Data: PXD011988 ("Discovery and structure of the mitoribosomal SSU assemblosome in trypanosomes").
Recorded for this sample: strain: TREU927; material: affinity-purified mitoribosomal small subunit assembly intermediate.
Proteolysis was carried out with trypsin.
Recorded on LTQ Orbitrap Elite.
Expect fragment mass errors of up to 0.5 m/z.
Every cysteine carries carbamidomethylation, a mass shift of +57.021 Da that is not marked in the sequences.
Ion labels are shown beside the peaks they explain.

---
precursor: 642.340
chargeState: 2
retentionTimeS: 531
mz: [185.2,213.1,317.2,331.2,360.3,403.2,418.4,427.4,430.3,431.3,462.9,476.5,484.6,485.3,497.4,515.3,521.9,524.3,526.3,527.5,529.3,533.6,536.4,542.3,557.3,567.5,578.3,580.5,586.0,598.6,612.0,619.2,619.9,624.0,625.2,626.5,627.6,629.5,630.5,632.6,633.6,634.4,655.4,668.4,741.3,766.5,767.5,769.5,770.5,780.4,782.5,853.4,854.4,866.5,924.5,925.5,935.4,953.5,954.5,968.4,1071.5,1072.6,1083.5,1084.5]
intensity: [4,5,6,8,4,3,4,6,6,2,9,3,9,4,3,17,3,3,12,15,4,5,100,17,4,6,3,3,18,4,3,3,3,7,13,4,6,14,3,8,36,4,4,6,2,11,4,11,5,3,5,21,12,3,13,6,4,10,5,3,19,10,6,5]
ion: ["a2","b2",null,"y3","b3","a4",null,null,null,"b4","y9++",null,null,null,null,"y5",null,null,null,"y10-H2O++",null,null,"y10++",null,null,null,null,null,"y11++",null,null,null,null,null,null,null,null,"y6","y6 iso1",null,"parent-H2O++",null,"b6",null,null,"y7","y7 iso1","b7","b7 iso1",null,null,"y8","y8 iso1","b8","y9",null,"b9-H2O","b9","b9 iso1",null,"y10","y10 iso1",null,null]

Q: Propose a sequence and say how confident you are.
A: IVFASHNPSPSK
How sure: confident
Next best: none

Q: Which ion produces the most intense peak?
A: The ion y10++ accounts for m/z 536.4: the last 10 residues (FASHNPSPSK), charge 2+.

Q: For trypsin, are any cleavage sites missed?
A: No.